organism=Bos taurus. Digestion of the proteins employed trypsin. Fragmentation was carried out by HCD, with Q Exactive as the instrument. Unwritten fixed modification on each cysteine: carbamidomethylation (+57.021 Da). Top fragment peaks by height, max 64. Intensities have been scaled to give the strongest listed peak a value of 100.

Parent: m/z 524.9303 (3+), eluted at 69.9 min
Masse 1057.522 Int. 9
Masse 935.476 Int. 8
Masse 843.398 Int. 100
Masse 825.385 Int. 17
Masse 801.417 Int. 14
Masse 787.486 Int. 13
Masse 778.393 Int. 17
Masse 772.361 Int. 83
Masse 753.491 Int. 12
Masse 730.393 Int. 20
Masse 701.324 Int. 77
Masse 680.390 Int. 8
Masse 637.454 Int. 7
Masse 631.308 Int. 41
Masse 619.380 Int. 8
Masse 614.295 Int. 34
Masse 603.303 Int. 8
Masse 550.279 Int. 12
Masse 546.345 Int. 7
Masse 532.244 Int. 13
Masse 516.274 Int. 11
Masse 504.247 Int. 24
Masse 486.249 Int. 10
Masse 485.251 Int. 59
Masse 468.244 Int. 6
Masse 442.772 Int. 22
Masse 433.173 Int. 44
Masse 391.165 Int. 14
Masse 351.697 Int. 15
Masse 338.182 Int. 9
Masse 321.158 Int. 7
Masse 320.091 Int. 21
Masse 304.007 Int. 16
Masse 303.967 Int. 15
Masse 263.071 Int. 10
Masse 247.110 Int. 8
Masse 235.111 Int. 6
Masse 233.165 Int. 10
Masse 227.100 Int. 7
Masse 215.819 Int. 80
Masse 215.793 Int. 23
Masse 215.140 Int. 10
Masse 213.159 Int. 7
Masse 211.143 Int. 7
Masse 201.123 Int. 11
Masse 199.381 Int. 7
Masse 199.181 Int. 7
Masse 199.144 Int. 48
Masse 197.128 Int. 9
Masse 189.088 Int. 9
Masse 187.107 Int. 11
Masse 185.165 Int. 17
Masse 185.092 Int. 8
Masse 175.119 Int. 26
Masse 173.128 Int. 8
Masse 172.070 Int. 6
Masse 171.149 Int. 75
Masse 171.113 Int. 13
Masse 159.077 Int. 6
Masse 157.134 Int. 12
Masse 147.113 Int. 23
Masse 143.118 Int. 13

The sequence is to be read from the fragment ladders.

The neutral mass is 1571.769 Da for the 3+ precursor at m/z 524.9303.

In the y series, reading runs from the C-terminus and begins at water plus a proton (19.018):
y1 175.119: +156.101 = R
y2 338.182: +163.063 = Y
y3 485.251: +147.069 = F
y4 614.295: +129.044 = E
y5 701.324: +87.029 = S
y6 772.361: +71.037 = A
y7 843.398: +71.037 = A
Last y ion to MH+: 729.38 = an open gap

b series, reading in from the N-terminus, initial value a proton (1.007):
b2 199.144: +198.137 = a mass that would fit V + V
b ion 631.308: +432.164 = an open gap
b ion 801.417: +170.109 = tentatively A + V, or G + L/I, order unknown

Joining the ladders at b 631.308 and y 843.398: 99.08 = V

Putting the steps together: <198.137><432.164>VAASEFYR. This is not a full sequence.

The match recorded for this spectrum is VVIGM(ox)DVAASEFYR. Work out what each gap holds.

Gap 198.137 -> VV (198.137)
Gap 432.164 -> IGM(ox)D (432.168)
Peptide mass: 1571.765 Da (calculated).

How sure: 99%
Peak assignments:
mz,ion
143.118,internal-IG-CO
159.077,internal-AS
171.113,internal-IG
171.149,a2+
175.119,y1+
185.165,internal-VI-CO
199.144,b2+
213.159,internal-VI
263.071,internal-M(ox)D
320.091,internal-GM(ox)D
321.158,y2-NH3+
338.182,y2+
433.173,internal-IGM(ox)D
485.251,y3+
614.295,y4+
631.308,b6+
701.324,y5+
772.361,y6+
801.417,b8+
825.385,y7-H2O+
843.398,y7+